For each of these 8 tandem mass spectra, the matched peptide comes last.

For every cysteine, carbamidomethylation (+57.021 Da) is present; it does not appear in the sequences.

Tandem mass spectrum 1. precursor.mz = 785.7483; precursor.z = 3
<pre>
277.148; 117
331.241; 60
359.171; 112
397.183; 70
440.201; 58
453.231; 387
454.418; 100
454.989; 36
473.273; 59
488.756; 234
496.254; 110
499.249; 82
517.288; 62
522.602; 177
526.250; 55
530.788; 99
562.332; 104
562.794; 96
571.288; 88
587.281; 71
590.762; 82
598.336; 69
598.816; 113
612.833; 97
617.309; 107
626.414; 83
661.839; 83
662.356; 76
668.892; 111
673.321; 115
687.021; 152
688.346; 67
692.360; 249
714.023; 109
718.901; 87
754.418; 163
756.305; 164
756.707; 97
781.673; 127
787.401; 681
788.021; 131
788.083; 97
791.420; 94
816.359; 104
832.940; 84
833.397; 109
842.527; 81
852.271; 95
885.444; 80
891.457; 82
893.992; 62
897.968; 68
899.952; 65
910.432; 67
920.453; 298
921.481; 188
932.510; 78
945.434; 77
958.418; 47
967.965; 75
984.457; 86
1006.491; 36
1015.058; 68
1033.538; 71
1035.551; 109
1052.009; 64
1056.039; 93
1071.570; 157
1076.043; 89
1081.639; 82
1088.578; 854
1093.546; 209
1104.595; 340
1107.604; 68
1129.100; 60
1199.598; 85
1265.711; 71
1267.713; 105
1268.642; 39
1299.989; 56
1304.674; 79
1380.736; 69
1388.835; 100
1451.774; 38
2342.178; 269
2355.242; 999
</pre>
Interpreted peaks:
- 692.360: y6
- 791.420: y7
- 920.453: y8
- 1033.538: y9
- 517.288: y9++
- 1104.595: y10
- 1380.736: y12
- 1451.774: y13
- 1071.570: y19++
- 571.288: b5
- 1088.578: b10
- 661.839: b12++
- 897.968: b16++
- 617.309: b11-H2O++
- 1304.674: b12-H2O
Peptide candidates:
#1 VNDKNPHVALYALEVMESVVK [99%]
Modified residues: none
Molecular formula: C105H171N27O32S
From protein: Hepatocyte growth factor-regulated tyrosine kinase substrate (Hgs, Q99LI8)
Precursor neutral mass: 2354.223 Da

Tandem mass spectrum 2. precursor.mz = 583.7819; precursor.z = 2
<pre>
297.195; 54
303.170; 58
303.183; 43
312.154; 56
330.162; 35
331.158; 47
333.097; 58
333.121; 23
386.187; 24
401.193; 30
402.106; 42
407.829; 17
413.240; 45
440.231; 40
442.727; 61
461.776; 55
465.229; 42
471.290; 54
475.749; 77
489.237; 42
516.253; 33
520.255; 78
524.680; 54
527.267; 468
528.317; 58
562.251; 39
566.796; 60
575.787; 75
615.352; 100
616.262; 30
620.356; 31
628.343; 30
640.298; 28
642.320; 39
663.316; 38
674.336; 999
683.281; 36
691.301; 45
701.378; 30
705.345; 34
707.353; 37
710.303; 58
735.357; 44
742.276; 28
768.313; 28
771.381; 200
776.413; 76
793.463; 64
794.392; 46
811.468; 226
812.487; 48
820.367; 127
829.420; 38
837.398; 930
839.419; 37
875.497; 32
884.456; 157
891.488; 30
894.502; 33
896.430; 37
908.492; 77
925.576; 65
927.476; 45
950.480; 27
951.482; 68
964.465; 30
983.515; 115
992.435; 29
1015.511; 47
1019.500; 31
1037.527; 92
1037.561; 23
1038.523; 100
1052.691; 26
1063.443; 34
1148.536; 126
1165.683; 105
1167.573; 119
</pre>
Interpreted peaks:
- 303.183: y2
- 440.231: y3
- 527.267: y4
- 674.336: y5
- 837.398: y6
- 950.480: y7
- 475.749: y7++
- 1037.527: y8
- 330.162: b3
- 640.298: b5
- 992.435: b8
- 820.367: y6-NH3
- 1019.500: y8-H2O
- 312.154: b3-H2O
- 1038.523: y8 M+1
Peptide candidates:
#1 ESIYFSHQR [99%]
Modified residues: none
Molecular formula: C52H75N15O16
From protein: EF-hand domain-containing family member B (Efhb, Q8CDU5)
Precursor neutral mass: 1165.549 Da

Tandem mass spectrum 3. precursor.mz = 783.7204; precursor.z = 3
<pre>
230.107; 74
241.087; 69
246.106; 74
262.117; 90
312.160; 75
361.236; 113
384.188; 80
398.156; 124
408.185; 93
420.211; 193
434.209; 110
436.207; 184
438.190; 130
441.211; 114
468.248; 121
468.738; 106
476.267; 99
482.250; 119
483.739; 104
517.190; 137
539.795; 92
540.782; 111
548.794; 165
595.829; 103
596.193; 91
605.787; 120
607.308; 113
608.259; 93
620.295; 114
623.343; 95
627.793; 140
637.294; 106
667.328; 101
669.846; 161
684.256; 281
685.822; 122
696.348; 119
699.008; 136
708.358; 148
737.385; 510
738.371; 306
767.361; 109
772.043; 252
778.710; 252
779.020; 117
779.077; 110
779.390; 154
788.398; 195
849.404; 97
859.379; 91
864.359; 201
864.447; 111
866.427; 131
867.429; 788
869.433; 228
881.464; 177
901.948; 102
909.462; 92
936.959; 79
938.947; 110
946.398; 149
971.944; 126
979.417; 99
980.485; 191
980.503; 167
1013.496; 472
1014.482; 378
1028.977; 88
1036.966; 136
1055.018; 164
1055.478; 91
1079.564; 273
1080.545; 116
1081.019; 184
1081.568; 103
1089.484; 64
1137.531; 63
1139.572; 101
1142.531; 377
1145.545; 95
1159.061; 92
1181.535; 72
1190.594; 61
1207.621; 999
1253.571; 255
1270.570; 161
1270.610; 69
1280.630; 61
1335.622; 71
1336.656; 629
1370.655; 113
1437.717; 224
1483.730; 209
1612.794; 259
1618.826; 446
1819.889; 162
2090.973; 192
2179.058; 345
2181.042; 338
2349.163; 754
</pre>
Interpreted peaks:
- 476.267: y4
- 623.343: y5
- 737.385: y6
- 866.427: y7
- 1013.496: y8
- 1142.531: y9
- 1270.610: y10
- 2179.058: y18
- 1139.572: y19++
- 434.209: b8++
- 980.503: b9
- 1079.564: b10
- 1207.621: b11
- 1336.656: b12
- 1483.730: b13
- 1612.794: b14
- 1253.571: y10-NH3
- 2090.973: y17-NH3
- 1081.019: y18-H2O++
- 849.404: b8-H2O
- 1190.594: b11-NH3
- 1036.966: b18-NH3++
- 2349.163: prec
- 438.190: internal HYH
Peptide candidates:
#1 AVASHYHTIVQEFENFDTLK [99%]
Modified residues: none
Molecular formula: C107H157N27O33
From protein: EF-hand calcium-binding domain-containing protein 6 (Efcab6, Q6P1E8)
Precursor neutral mass: 2348.139 Da

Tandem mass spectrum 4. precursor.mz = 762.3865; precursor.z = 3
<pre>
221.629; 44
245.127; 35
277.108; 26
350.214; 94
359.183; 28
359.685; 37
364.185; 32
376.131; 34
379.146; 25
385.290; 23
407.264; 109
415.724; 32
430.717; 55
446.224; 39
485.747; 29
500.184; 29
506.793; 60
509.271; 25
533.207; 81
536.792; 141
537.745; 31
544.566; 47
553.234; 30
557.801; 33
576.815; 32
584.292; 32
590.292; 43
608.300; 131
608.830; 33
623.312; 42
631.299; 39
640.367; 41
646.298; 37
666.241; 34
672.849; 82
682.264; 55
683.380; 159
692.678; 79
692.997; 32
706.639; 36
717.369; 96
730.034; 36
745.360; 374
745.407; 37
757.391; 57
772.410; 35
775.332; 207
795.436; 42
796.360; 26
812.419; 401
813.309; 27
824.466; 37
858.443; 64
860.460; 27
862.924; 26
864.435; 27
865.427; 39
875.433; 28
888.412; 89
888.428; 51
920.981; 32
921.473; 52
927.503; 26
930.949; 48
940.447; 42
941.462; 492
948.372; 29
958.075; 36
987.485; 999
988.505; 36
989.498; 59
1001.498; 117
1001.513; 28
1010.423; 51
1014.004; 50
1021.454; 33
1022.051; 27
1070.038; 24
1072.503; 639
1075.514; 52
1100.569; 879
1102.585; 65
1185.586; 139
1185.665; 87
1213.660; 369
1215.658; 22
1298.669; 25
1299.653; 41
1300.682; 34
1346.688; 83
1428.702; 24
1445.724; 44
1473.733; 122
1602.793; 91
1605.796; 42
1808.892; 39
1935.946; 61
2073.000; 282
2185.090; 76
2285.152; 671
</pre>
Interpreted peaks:
- 407.264: y3
- 683.380: y5
- 812.419: y6
- 941.462: y7
- 1072.503: y8
- 1185.586: y9
- 1298.669: y10
- 1935.946: y15
- 2073.000: y16
- 350.214: b3
- 608.300: b5
- 745.360: b6
- 858.443: b7
- 987.485: b8
- 1100.569: b9
- 1213.660: b10
- 672.849: b11++
- 1473.733: b12
- 1602.793: b13
- 875.433: b14++
- 1070.038: b17++
- 584.292: y9-H2O++
- 590.292: b5-H2O
- 364.185: b6-H2O++
- 930.949: b15-H2O++
- 717.369: a6
- 1185.665: a10
- 2285.152: prec
- 533.207: internal HEEH
Peptide candidates:
#1 VLHEEHIELLMEEFEFLK [99%]
Modified residues: none
Molecular formula: C106H161N23O31S
From protein: Biliverdin reductase A (Blvra, Q9CY64)
Precursor neutral mass: 2284.138 Da

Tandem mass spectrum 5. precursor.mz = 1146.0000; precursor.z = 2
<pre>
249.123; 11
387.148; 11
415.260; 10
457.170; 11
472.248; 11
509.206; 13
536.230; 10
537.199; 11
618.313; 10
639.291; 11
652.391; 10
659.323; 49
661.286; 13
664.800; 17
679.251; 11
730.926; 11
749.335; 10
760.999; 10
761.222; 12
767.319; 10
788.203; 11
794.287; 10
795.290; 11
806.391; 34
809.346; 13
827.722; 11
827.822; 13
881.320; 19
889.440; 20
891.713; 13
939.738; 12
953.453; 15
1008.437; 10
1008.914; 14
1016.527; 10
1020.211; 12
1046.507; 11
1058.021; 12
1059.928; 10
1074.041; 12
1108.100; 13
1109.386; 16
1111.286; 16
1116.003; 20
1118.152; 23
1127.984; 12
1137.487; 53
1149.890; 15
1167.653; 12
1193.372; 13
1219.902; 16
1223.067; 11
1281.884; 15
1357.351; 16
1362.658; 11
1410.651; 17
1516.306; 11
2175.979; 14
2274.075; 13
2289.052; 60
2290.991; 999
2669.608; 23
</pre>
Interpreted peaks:
- 659.323: y5
- 806.391: y6
- 953.453: y7
- 1410.651: y11
- 749.335: y12++
- 537.199: b4
- 794.287: b6
- 881.320: b7
- 249.123: a2
- 509.206: a4
- 1137.487: prec-NH3++
Peptide candidates:
#1 FEMEEQSPMTQFFPHYSR [90%]
Modified residues: none
Molecular formula: C103H143N25O31S2
From protein: Insulin-like peptide INSL6 (Insl6, Q9QY05)
Precursor neutral mass: 2289.985 Da

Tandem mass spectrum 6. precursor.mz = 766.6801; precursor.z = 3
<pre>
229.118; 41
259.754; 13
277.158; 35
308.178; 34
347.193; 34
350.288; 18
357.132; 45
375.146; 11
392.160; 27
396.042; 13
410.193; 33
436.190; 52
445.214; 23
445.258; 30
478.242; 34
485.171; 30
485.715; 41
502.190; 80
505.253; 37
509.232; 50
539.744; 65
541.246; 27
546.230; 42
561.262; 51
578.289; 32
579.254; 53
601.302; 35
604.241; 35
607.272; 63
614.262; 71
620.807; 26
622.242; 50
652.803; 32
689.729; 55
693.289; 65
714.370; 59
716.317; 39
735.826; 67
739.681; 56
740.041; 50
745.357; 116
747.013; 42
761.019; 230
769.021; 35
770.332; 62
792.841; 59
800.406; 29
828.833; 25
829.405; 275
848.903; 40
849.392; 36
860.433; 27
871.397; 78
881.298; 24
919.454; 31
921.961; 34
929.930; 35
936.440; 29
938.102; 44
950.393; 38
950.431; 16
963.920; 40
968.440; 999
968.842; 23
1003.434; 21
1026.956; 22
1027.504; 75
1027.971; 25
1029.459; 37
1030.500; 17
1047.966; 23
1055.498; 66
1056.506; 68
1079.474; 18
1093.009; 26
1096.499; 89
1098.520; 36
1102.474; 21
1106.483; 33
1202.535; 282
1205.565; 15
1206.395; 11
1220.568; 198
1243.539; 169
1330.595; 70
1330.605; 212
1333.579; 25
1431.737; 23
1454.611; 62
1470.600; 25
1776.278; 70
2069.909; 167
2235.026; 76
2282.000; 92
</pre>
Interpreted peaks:
- 347.193: y3
- 478.242: y4
- 607.272: y5
- 770.332: y6
- 871.397: y7
- 436.190: y7++
- 968.440: y8
- 1096.499: y9
- 1243.539: y10
- 792.841: y13++
- 2069.909: y17
- 229.118: b2
- 714.370: b6
- 829.405: b7
- 1055.498: b9
- 1202.535: b10
- 1330.595: b11
- 950.431: y8-H2O
- 1079.474: y9-NH3
- 539.744: y9-H2O++
- 1026.956: y17-NH3++
- 1003.434: b17-NH3++
- 1027.504: a9
- 761.019: prec-NH3+++
- 693.289: internal PTYEMA
- 1056.506: b9 M+1
Peptide candidates:
#1 LDTLRDDPEM[Oxidation]QPTYEMAEK [99%]
Modified residues: oxidation on M10
Molecular formula: C96H152N24O37S2
From protein: Radial spoke head protein 6 homolog A (Rsph6a, Q8CDR2)
Precursor neutral mass: 2297.018 Da

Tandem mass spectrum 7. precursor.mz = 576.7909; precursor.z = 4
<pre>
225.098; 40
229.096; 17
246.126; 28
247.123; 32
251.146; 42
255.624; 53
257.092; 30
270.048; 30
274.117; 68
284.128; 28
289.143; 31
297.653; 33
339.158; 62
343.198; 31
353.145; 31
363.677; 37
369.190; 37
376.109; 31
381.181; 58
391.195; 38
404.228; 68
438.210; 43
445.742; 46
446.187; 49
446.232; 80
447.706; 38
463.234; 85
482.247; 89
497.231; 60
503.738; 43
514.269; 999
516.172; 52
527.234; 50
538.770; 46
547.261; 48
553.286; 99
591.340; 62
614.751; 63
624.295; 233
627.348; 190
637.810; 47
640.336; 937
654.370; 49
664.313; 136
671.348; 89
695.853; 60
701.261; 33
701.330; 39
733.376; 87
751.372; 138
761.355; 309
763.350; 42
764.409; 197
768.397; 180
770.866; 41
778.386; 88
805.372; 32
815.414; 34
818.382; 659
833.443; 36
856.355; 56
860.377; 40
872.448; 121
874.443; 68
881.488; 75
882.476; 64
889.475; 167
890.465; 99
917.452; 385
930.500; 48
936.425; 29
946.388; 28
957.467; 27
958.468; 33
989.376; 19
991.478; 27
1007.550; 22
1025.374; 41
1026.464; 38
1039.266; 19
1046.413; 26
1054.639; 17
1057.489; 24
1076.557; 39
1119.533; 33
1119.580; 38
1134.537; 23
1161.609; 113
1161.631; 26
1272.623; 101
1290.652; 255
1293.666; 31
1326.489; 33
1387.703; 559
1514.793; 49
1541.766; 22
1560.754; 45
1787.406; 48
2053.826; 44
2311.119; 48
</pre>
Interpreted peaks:
- 514.269: y6
- 627.348: y7
- 764.409: y8
- 1007.550: y11
- 1161.609: y13
- 1290.652: y14
- 1387.703: y15
- 463.234: y15+++
- 225.098: b2
- 255.624: b4++
- 664.313: b6
- 761.355: b7
- 381.181: b7++
- 818.382: b8
- 917.452: b9
- 770.866: b16++
- 1272.623: y14-H2O
- 251.146: internal HI
Peptide candidates:
#1 SHREPGPGVPEGPSGVHIPAGGGR [99%]
Modified residues: none
Molecular formula: C98H154N34O31
From protein: Thyroid receptor-interacting protein 6 (Trip6, Q9Z1Y4)
Precursor neutral mass: 2303.134 Da

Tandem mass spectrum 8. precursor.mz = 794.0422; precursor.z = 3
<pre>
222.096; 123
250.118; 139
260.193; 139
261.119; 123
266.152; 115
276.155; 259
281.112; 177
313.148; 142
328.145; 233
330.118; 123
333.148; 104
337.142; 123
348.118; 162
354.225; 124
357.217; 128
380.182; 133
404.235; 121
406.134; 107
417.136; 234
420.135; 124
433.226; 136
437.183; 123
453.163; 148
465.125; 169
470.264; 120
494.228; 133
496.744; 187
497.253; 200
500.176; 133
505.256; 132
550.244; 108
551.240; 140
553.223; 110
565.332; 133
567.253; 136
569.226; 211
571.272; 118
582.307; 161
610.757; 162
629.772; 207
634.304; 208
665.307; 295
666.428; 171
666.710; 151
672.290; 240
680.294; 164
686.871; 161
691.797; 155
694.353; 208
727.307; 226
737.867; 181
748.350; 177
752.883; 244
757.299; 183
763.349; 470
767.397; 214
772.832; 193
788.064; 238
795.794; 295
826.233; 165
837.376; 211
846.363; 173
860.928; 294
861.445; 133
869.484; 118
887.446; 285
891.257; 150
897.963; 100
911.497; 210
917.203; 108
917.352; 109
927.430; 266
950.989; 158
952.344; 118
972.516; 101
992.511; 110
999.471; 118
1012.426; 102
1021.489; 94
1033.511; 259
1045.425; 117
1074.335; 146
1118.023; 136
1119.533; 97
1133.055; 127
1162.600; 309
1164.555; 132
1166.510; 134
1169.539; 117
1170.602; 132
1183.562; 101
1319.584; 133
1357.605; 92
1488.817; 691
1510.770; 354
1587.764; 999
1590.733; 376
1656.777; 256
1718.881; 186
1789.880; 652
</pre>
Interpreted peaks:
- 276.155: y2
- 505.256: y4
- 634.304: y5
- 763.349: y6
- 496.744: y8++
- 1162.600: y10
- 752.883: y13++
- 1789.880: y16
Peptide candidates:
#1 EADFQAVDNEVGLTKEETQEK [90%]
Modified residues: none
Molecular formula: C100H158N26O41
From protein: STE20-like serine/threonine-protein kinase (Slk, O54988)
Precursor neutral mass: 2379.105 Da

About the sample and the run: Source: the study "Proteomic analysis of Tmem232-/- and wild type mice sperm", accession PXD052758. Sample organism: Mus musculus. Enzymatic digestion was performed using trypsin. The experiment used timsTOF Pro as its mass spectrometer. The peak lists were processed by MaxQuant, which moves fragments of known charge to their 1+ m/z.